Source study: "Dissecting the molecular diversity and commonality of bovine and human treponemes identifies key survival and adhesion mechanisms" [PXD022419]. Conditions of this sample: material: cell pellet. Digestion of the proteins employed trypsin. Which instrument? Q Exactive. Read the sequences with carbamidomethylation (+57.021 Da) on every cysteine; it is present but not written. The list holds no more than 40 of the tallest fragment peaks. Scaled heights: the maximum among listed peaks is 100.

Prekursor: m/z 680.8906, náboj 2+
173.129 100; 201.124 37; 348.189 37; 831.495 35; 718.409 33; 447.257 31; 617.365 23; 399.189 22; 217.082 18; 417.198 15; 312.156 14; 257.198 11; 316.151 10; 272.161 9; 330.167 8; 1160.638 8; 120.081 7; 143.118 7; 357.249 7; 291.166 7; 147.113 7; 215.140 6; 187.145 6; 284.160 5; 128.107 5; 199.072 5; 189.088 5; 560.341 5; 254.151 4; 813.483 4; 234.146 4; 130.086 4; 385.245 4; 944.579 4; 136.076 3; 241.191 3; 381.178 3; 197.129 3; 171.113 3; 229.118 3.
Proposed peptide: SIDTILTGIVGGSK
ID confidence: confident
Monoisotopic mass: 1359.7609 Da | Error: +4.2 ppm | Intensity explained: 90% | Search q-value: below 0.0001 | From protein: Uncharacterized protein (FUT82_12870, A0A0B7GZW9) | Order not shown by the fragments: S1-I2
What each peak is: 130.086 (y1-NH3) | 143.118 (GI-CO internal) | 147.113 (y1) | 171.113 (GI internal) | 173.129 (a2) | 187.145 (TI-CO internal) | 189.088 (DT-CO internal) | 197.129 (TI-H2O internal) | 199.072 (DT-H2O internal) | 201.124 (b2) | 215.140 (TI internal) | 217.082 (DT internal) | 229.118 (ID internal) | 234.146 (y2) | 254.151 (LTG-H2O internal) | 272.161 (LTG internal) | 291.166 (y3) | 312.156 (IDT-H2O internal) | 316.151 (b3) | 330.167 (IDT internal) | 348.189 (y4) | 385.245 (ILTG internal) | 399.189 (b4-H2O) | 417.198 (b4) | 447.257 (y5) | 560.341 (y6) | 617.365 (y7) | 718.409 (y8) | 813.483 (y9-H2O) | 831.495 (y9) | 944.579 (y10)